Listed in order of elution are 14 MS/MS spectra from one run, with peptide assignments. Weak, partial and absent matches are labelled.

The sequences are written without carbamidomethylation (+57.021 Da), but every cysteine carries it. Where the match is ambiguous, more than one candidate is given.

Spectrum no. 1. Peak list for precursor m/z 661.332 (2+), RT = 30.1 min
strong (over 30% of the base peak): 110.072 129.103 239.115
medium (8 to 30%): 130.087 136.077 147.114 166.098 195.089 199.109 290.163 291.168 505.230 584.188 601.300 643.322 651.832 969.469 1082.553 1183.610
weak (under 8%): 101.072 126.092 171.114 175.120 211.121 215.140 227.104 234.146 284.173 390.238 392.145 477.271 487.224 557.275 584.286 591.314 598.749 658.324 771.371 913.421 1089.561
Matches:
1) HTLSYQNSVGSK with an M+1 precursor (near certain)
PTMs: none; Formula: C56H89N17O20; Theoretical neutral mass: 1319.6470 Da; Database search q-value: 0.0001; Order taken from the database: S4-Q6
Labelled peaks: 147.114 -> y1, 234.146 -> y2, 291.168 -> y3, 390.238 -> y4, 477.271 -> y5, 591.314 -> y6, 969.469 -> y9, 1082.553 -> y10, 1183.610 -> y11, 239.115 -> b2, 129.103 -> y1-H2O, 130.087 -> y1-NH3, 584.286 -> b5-H2O, 913.421 -> b8-H2O, 211.121 -> a2, 651.832 -> parent-H2O^2+, 215.140 -> TL internal, 101.072 -> Imm-Q, 110.072 -> Imm-H, 136.077 -> Imm-Y

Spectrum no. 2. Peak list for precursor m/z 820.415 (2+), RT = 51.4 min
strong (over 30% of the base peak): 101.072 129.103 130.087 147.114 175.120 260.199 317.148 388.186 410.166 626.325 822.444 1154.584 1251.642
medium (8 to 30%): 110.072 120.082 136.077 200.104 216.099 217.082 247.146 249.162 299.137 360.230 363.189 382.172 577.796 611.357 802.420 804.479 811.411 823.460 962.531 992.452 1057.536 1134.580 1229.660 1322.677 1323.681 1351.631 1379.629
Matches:
1) ATDGGPHGAINVSVSEK with an M+1 precursor (long shot)
Labelled peaks: 147.114 -> y1, 363.189 -> y3, 129.103 -> y1-H2O, 130.087 -> y1-NH3, 110.072 -> Imm-H

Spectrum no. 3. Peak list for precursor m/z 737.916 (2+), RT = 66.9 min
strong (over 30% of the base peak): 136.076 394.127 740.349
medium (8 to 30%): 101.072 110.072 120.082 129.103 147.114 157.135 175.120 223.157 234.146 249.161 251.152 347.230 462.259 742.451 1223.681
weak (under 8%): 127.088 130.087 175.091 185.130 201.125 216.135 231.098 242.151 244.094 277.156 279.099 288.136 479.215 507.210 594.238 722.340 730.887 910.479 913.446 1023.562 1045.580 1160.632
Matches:
1) HISILHVEQEIR with an M+1 precursor (likely)
Labelled peaks: 175.120 -> y1, 910.479 -> y7, 1023.562 -> y8, 1223.681 -> y10, 251.152 -> b2, 223.157 -> a2, 101.072 -> Imm-Q, 110.072 -> Imm-H

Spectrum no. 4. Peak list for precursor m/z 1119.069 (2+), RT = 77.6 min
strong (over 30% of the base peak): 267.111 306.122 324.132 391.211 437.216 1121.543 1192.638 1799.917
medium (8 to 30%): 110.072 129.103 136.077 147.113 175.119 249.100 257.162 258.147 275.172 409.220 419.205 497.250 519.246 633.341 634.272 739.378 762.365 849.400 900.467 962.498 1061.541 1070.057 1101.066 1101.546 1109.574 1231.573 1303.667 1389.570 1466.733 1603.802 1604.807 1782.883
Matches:
1) EHGIPVHYLEVLSKDEDQK with an M+1 precursor (near certain)
PTMs: none; Formula: C99H154N26O33; Theoretical neutral mass: 2235.1172 Da; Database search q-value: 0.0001; Order taken from the database: E1-H2, P5-V6, L9-E10, V11-L12, E16-D17
Labelled peaks: 147.113 -> y1, 275.172 -> y2, 519.246 -> y4, 634.272 -> y5, 762.365 -> y6, 849.400 -> y7, 1061.541 -> y9, 1303.667 -> y11, 1466.733 -> y12, 1603.802 -> y13, 1799.917 -> y15, 900.467 -> y15^2+, 267.111 -> b2, 324.132 -> b3, 437.216 -> b4, 633.341 -> b6, 129.103 -> y1-H2O, 257.162 -> y2-H2O, 258.147 -> y2-NH3, 1782.883 -> y15-NH3, 249.100 -> b2-H2O, 306.122 -> b3-H2O, 419.205 -> b4-H2O, 409.220 -> a4, 1109.574 -> parent-H2O^2+, 497.250 -> PVHY internal, 739.378 -> PVHYLE internal, 110.072 -> Imm-H, 136.077 -> Imm-Y, 1604.807 -> y13 isotope

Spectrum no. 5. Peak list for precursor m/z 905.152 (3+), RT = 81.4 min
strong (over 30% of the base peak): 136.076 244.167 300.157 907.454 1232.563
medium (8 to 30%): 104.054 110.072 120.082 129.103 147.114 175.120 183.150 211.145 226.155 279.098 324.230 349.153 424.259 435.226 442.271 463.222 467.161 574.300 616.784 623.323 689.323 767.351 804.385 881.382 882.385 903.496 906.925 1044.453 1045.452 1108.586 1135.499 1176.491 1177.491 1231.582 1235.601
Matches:
1) LPIIN[Deamidated]GHNKPGDKDNSQGQLDILPK with an M+1 precursor (toss-up)
2) LPIINGHN[Deamidated]KPGDKDNSQGQLDILPK with an M+1 precursor (long shot)
3) LPIINGHNKPGDKDN[Deamidated]SQGQLDILPK with an M+1 precursor (long shot)
Labelled peaks (first sequence): 147.114 -> y1, 244.167 -> y2, 442.271 -> y8^2+, 211.145 -> b2, 324.230 -> b3, 129.103 -> y1-H2O, 226.155 -> y2-H2O, 183.150 -> a2, 110.072 -> Imm-H

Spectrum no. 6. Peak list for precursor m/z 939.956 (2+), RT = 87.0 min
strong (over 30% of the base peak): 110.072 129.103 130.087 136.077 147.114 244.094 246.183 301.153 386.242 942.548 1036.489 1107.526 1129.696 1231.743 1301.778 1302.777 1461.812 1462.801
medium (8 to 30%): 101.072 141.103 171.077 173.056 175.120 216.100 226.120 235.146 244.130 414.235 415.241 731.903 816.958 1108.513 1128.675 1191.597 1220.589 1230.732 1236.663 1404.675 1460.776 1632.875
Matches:
1) STEQAAAIAPMMDTSNLK (toss-up)
Labelled peaks: 147.114 -> y1, 1036.489 -> y9, 1107.526 -> y10, 1220.589 -> y11, 129.103 -> y1-H2O, 130.087 -> y1-NH3, 171.077 -> b2-H2O, 101.072 -> Imm-Q

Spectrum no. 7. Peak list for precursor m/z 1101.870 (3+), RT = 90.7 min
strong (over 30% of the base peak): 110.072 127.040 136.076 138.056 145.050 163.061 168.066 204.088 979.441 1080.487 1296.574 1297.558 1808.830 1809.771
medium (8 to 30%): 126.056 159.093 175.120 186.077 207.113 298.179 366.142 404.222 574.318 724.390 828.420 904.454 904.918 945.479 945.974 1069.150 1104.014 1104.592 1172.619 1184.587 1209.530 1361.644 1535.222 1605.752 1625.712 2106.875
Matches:
1) YAPSLLHTSLLHNTEETVSETSTSSQANER with an M+1 precursor (toss-up)
2) YAPSLLHTSLLHN[Deamidated]TEETVSETSTSSQANER (long shot)
A deamidated peptide is hard to tell from a heavier isotope of the unmodified one.
Labelled peaks (first sequence): 175.120 -> y1, 979.441 -> y9, 1080.487 -> y10, 1209.530 -> y11, 1296.574 -> y12, 1625.712 -> y15, 724.390 -> b13^2+, 945.479 -> b17-H2O^2+, 945.974 -> b17-NH3^2+, 207.113 -> a2, 110.072 -> Imm-H, 136.076 -> Imm-Y

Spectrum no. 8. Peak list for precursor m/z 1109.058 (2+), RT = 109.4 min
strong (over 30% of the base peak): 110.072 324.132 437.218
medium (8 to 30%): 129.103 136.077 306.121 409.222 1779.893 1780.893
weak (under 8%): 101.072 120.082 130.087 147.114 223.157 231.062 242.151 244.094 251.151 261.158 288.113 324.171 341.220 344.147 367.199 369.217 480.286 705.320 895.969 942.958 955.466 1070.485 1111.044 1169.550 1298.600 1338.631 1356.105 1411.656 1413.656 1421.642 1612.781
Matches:
1) GEHIPATVLEVDSCEVLGYK with an M+1 precursor (near certain)
PTMs: only the fixed ones; Formula: C97H154N24O33S; Theoretical neutral mass: 2215.0831 Da; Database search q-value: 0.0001; Order taken from the database: G1-H3, P5-L9, S13-V16, G18-Y19
Labelled peaks: 147.114 -> y1, 367.199 -> y3, 480.286 -> y4, 955.466 -> y8, 1070.485 -> y9, 1169.550 -> y10, 1298.600 -> y11, 1779.893 -> y16, 324.132 -> b3, 437.218 -> b4, 129.103 -> y1-H2O, 130.087 -> y1-NH3, 306.121 -> b3-H2O, 409.222 -> a4, 223.157 -> HI-CO internal, 251.151 -> HI internal, 344.147 -> EVD internal, 369.217 -> PATV internal, 110.072 -> Imm-H, 136.077 -> Imm-Y, 1780.893 -> y16 isotope

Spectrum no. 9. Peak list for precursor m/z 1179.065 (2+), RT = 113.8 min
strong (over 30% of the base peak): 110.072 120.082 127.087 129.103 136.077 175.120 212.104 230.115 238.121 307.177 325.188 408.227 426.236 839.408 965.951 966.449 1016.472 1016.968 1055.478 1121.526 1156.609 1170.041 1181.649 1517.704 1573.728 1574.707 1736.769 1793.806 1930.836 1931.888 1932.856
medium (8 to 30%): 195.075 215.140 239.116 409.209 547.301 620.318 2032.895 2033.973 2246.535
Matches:
1) NPLTHGYGSNLFTDYEIVCR with an M+1 precursor (near certain)
PTMs: only the fixed ones; Formula: C104H154N28O33S; Theoretical neutral mass: 2355.0954 Da; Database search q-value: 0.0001; Order taken from the database: G8-F12, T13-D14, Y15-E16, I17-C19
Labelled peaks: 175.120 -> y1, 547.301 -> y4, 839.408 -> y6, 1055.478 -> y8, 1573.728 -> y13, 1736.769 -> y14, 1793.806 -> y15, 965.951 -> y16^2+, 1016.472 -> y17^2+, 1121.526 -> y19^2+, 212.104 -> b2, 325.188 -> b3, 426.236 -> b4, 620.318 -> b6, 1517.704 -> b14, 195.075 -> b2-NH3, 307.177 -> b3-H2O, 408.227 -> b4-H2O, 409.209 -> b4-NH3, 1170.041 -> parent-NH3^2+, 215.140 -> LT internal, 239.116 -> TH internal, 110.072 -> Imm-H, 120.082 -> Imm-F, 136.077 -> Imm-Y, 966.449 -> y16^2+ isotope, 1016.968 -> y17^2+ isotope

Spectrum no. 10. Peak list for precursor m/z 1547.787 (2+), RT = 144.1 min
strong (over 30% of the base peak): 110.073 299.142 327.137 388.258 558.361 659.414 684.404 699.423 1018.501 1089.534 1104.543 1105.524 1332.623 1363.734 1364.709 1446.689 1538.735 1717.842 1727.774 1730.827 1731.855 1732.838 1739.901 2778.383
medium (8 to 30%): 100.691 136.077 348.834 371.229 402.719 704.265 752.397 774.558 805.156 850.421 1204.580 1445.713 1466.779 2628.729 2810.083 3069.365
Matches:
1) YYLQALEHANEIGLDPLSDEYTGIQLK with an M+1 precursor (very likely)
PTMs: none; Formula: C140H213N33O46; Theoretical neutral mass: 3092.5342 Da; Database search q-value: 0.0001; Order taken from the database: L3-L6, E7-H8, N10-E11, G13-D15, P16-Y21, G23-I24, Q25-K27
Labelled peaks: 388.258 -> y3, 558.361 -> y5, 659.414 -> y6, 1363.734 -> y12, 327.137 -> b2, 752.397 -> b6, 1018.501 -> b8, 1089.534 -> b9, 1332.623 -> b11, 1445.713 -> b12, 1730.827 -> b15, 371.229 -> y3-NH3, 299.142 -> a2, 1538.735 -> parent-NH3^2+, 110.073 -> Imm-H, 136.077 -> Imm-Y

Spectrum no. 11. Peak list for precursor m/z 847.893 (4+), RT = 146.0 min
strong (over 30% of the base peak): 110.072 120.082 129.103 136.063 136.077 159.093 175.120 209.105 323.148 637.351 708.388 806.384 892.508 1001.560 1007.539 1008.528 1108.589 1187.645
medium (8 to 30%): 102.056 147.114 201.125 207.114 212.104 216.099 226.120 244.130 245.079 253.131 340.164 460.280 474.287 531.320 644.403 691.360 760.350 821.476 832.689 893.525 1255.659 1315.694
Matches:
1) ATDKNTEEDDEEDIKFDHFTDALAYLWR with an M+1 precursor (very likely)
PTMs: none; Formula: C149H215N37O54; Theoretical neutral mass: 3386.5215 Da; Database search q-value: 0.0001; Order taken from the database: A1-E7, E8-H18, L26-W27
Labelled peaks: 175.120 -> y1, 474.287 -> y3, 637.351 -> y4, 708.388 -> y5, 821.476 -> y6, 892.508 -> y7, 1007.539 -> y8, 1108.589 -> y9, 1255.659 -> y10, 760.350 -> b7, 832.689 -> b21^3+, 691.360 -> y5-NH3, 216.099 -> NT internal, 244.130 -> DK internal, 245.079 -> ED internal, 102.056 -> Imm-E, 110.072 -> Imm-H, 120.082 -> Imm-F, 136.077 -> Imm-Y, 159.093 -> Imm-W

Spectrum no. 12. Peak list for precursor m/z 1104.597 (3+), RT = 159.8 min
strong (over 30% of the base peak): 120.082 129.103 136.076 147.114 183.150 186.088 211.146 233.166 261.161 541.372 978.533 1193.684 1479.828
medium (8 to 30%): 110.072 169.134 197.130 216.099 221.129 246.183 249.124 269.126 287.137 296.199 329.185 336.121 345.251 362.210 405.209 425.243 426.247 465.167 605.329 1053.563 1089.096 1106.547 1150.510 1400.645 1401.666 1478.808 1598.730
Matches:
1) LFTSFDDVPIAAASIGQVHTAVAEDLTPVVVK with an M+1 precursor (very likely)
PTMs: none; Formula: C151H240N36O47; Theoretical neutral mass: 3309.7497 Da; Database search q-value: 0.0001; Order taken from the database: L1-F2, S4-V8, P9-V18, H19-T27, P28-V29
Labelled peaks: 147.114 -> y1, 246.183 -> y2, 345.251 -> y3, 541.372 -> y5, 1478.808 -> y14, 1193.684 -> y24^2+, 261.161 -> b2, 362.210 -> b3, 129.103 -> y1-H2O, 233.166 -> a2, 169.134 -> VP-CO internal, 183.150 -> PI-CO internal, 186.088 -> GQ internal, 197.130 -> VP internal, 211.146 -> PI internal, 221.129 -> FT-CO internal, 249.124 -> FT internal, 296.199 -> PVV internal, 329.185 -> ASIG internal, 425.243 -> DVPI internal, 465.167 -> SFDD internal, 110.072 -> Imm-H, 120.082 -> Imm-F

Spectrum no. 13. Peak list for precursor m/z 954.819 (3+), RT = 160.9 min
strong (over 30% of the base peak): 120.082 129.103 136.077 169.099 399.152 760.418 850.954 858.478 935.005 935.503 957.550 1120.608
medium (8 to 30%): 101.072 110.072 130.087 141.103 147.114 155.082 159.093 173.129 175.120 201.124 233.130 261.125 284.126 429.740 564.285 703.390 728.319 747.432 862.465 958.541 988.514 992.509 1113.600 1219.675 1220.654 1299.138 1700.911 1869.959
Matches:
1) QLIESMPFAIIGSEEEVEVGPGQFVR with an M+1 precursor (toss-up)
2) Q[Deamidated]LIESMPFAIIGSEEEVEVGPGQFVR (long shot)
A deamidated peptide is hard to tell from a heavier isotope of the unmodified one.
Labelled peaks (first sequence): 175.120 -> y1, 703.390 -> y6, 760.418 -> y7, 988.514 -> y9, 101.072 -> a1, 120.082 -> Imm-F

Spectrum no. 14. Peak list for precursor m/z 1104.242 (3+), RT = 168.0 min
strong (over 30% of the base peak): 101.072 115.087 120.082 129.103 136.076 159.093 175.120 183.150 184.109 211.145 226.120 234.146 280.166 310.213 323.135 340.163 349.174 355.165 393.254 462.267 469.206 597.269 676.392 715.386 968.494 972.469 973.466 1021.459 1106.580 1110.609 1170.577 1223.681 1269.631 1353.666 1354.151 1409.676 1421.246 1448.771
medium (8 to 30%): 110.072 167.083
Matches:
1) NPQEGAIAWQNIIHSSNPQLTSFVTLLDSK with an M+2 precursor (toss-up)
2) NPQEGAIAWQN[Deamidated]IIHSSNPQLTSFVTLLDSK with an M+1 precursor (long shot)
3) NPQEGAIAWQNIIHSSN[Deamidated]PQLTSFVTLLDSK with an M+1 precursor (long shot)
4) NPQEGAIAWQNIIHSSNPQ[Deamidated]LTSFVTLLDSK with an M+1 precursor (long shot)
A deamidated peptide is hard to tell from a heavier isotope of the unmodified one.
Labelled peaks (first sequence): 234.146 -> y2, 349.174 -> y3, 676.392 -> y6, 1110.609 -> y10, 1223.681 -> y11, 340.163 -> b3, 469.206 -> b4, 597.269 -> b6, 129.103 -> y1-H2O, 323.135 -> b3-NH3, 184.109 -> a2, 355.165 -> PQE internal, 101.072 -> Imm-Q, 110.072 -> Imm-H, 120.082 -> Imm-F, 159.093 -> Imm-W

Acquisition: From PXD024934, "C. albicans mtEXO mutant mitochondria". Sample organism: Candida albicans. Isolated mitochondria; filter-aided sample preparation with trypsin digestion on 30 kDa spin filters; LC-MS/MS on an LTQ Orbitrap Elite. The sample: material: isolated mitochondria; extract: FASP trypsin digest. The sample was digested using trypsin. Fragmentation was carried out by HCD, with LTQ Orbitrap Elite as the instrument.